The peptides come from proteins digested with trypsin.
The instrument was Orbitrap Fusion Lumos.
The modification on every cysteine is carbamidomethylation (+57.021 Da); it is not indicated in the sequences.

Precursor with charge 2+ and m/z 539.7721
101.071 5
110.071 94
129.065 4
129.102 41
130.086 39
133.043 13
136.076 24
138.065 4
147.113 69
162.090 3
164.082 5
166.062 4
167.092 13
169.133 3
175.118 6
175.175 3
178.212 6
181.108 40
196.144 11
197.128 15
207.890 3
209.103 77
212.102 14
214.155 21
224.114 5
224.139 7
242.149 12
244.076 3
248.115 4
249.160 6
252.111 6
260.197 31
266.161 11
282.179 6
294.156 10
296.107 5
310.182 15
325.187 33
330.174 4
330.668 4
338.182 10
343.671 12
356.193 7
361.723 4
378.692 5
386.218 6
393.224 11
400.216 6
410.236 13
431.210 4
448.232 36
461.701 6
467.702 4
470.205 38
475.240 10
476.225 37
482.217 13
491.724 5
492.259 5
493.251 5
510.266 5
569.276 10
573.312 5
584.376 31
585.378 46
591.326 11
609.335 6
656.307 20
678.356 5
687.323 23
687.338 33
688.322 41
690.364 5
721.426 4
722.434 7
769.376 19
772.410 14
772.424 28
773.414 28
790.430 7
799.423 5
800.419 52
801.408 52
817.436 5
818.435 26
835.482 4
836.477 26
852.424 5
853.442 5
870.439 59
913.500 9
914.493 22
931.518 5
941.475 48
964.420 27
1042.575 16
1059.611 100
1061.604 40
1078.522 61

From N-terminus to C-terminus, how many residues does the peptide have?
It contains 9 residues.

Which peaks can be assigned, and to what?
y1 (147.113), y3 (470.205), y4 (569.276), y5 (656.307), y7 (870.439), y8 (941.475), b2 (209.103), b5 (510.266), b6 (609.335), y1-H2O (129.102), y1-NH3 (130.086), y7-H2O (852.424), b5-H2O (492.259), b6-H2O (591.326), a2 (181.108), imm(H) (110.071), imm(C(cam)) (133.043), imm(Y) (136.076)

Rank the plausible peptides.
HATLSVCYK
Confidence: 0.99

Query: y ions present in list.
y1, y3, y4, y5, y7 and y8.

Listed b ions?
b2, b5 and b6.

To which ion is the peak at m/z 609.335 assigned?
At m/z 609.335 the ion is b6, which denotes the first 6 residues (HATLSV), charge 1+.